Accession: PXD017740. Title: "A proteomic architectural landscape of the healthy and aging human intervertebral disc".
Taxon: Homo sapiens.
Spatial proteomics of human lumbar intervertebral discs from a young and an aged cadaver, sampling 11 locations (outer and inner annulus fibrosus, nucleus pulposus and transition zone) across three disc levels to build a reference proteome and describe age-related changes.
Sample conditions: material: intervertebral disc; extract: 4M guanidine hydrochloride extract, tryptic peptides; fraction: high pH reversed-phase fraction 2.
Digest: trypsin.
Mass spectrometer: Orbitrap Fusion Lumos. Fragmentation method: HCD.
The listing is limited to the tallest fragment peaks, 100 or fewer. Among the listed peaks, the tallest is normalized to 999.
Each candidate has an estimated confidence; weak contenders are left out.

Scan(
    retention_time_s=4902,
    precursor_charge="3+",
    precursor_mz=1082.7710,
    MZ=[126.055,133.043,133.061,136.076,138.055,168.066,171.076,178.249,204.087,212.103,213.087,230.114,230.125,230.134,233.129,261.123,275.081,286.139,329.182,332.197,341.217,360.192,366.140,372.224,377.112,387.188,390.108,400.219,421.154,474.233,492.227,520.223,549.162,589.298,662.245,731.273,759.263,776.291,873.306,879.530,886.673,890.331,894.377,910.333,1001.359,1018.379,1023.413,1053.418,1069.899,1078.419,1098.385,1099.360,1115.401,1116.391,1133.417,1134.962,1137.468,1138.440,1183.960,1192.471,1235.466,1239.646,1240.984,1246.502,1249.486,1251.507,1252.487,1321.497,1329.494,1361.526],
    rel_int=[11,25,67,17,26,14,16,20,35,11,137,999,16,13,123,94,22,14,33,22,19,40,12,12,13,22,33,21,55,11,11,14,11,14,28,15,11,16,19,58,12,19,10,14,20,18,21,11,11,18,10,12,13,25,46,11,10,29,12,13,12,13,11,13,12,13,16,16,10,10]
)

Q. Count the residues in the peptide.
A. Length: 28 residues.

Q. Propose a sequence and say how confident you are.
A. IGDTC[+57.0215]DNNQDIDEDGHQNNLDNC[+57.0215]PYVPN [very high, 99%]

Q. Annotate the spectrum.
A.
133.043 → imm(C(cam))
133.061 → y1
136.076 → imm(Y)
212.103 → y2-H2O
213.087 → y2-NH3
230.114 → y2
233.129 → internal PY-CO
261.123 → internal PY
275.081 → internal NC[+57.0215]
286.139 → b3
329.182 → y3
360.192 → internal PYV
377.112 → internal DTC[+57.0215]
387.188 → b4
390.108 → internal C[+57.0215]DN
421.154 → internal C[+57.0215]PY
474.233 → y4-H2O
520.223 → internal C[+57.0215]PYV
589.298 → y5
662.245 → b6
759.263 → b7-NH3
776.291 → b7
873.306 → b8-NH3
890.331 → b8
1001.359 → b9-NH3
1069.899 → b19-NH3^2
1078.419 → b19^2
1115.401 → b10-H2O
1116.391 → b10-NH3
1133.417 → b10
1134.962 → b20^2
1183.960 → b21-NH3^2
1192.471 → b21^2
1240.984 → b22-NH3^2
1246.502 → b11
1249.486 → b22^2
1361.526 → b12